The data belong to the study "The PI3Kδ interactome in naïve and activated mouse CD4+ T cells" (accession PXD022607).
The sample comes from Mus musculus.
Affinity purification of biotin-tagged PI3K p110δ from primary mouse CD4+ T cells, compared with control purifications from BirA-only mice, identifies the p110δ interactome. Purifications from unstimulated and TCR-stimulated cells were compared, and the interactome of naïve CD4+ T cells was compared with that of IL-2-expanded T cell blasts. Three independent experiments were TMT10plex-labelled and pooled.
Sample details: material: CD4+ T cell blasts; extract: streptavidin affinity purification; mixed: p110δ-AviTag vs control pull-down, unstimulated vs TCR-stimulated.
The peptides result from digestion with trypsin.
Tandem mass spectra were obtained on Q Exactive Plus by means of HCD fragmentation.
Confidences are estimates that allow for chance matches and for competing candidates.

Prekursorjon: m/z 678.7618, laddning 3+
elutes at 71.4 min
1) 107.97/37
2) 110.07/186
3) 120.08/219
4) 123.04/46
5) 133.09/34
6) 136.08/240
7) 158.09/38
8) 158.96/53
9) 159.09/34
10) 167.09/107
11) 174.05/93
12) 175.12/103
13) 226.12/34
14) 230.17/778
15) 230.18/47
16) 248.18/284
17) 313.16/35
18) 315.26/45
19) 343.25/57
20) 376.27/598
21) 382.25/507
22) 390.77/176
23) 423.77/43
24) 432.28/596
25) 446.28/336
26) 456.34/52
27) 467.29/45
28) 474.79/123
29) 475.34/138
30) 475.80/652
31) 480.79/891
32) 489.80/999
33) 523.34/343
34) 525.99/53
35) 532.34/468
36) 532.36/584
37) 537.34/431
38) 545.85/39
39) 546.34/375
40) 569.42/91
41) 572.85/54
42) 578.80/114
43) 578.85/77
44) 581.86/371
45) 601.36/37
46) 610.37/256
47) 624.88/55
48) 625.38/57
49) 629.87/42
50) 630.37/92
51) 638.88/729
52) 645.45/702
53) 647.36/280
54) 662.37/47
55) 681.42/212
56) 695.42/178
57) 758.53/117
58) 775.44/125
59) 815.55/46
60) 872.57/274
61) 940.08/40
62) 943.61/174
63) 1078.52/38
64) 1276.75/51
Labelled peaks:
376.27  y1
475.34  y2
532.36  y3
645.45  y4
758.53  y5
815.55  y6
872.57  y7
943.61  y8
343.25  b1
456.34  b2
569.42  b3
382.25  b4^2+
446.28  b5^2+
489.80  b6^2+
546.34  b7^2+
581.86  b8^2+
610.37  b9^2+
1276.75  b10
638.88  b10^2+
695.42  b11^2+
480.79  b6-H2O^2+
537.34  b7-H2O^2+
572.85  b8-H2O^2+
601.36  b9-H2O^2+
629.87  b10-H2O^2+
315.26  a1
110.07  imm. H
230.17  cleaved tag
Best hit: [TMT6plex]-LLIH[Carbamidomethyl]QSLAGGIIGVK[TMT6plex] 90%
Chemical formula: C88[13C]8H166N22[15N]2O23 | Cleavages seen: 14 of 14 | Taxon: Mus musculus | Measured neutral mass: 2033.264 Da